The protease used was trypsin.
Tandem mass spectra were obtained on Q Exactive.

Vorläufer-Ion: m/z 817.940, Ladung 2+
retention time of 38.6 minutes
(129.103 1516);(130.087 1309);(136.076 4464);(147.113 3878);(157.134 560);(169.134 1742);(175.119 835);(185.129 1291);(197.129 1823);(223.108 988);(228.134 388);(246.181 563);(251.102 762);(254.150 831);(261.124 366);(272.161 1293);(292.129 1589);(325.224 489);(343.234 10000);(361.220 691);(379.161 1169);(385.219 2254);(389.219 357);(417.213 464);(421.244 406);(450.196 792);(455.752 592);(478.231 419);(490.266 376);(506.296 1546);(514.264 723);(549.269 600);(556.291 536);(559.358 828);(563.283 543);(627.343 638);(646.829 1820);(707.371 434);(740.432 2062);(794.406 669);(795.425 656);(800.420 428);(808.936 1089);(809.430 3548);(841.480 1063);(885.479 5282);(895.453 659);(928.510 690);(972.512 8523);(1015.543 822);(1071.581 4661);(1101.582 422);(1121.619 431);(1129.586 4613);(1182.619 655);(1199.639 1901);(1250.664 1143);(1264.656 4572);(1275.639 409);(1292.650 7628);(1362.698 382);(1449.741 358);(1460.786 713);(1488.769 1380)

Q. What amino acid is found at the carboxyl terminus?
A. Lysine [K].

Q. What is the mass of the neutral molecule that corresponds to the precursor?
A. The m/z less the proton mass (1.00728), all multiplied by 2, is 1633.865 Da.

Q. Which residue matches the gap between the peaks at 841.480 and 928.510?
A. The observed gap, 87.030, agrees with the residue mass of serine (S), 87.032.

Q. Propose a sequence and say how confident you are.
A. RLDELLTSSNYPVK - firm

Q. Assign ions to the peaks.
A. 147.113 = y1 +K, 246.181 = y2 +V, 343.234 = y3 +P, 506.296 = y4 +Y, 707.371 = y6 +SN, 794.406 = y7 +S, 895.453 = y8 +T, 1121.619 = y10 +LL, 1250.664 = y11 +E, 385.219 = b3 +RLD, 514.264 = b4 +E, 627.343 = b5 +L, 740.432 = b6 +L, 841.480 = b7 +T, 421.244 = b7^2, 928.510 = b8 +S, 1015.543 = b9 +S, 1129.586 = b10 +N, 1292.650 = b11 +Y, 646.829 = b11^2, 1488.769 = b13 +PV, 129.103 = y1-18, 130.087 = y1-17, 325.224 = y3-18, 455.752 = b8-18^2, 556.291 = b10-18^2, 1101.582 = a10, 1264.656 = a11, 1460.786 = a13, 808.936 = precursor-18^2, 809.430 = precursor-17^2, 169.134 = internal PV-28, 197.129 = internal PV, 261.124 = internal YP, 136.076 = imm. Y

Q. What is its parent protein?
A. Flagella biosynthesis regulatory protein FliZ (fliZ, A0A6L9JH51), residues 116 to 129.

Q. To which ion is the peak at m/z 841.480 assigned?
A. You are looking at b7 at m/z 841.480, which corresponds to the first 7 residues (RLDELLT), charge 1+.

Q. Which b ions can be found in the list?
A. b3, b4, b5, b6, b7, b8, b9, b10, b11 and b13.

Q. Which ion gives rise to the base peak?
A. m/z 343.234 is assigned as y3, that is, the last 3 residues (PVK), charge 1+.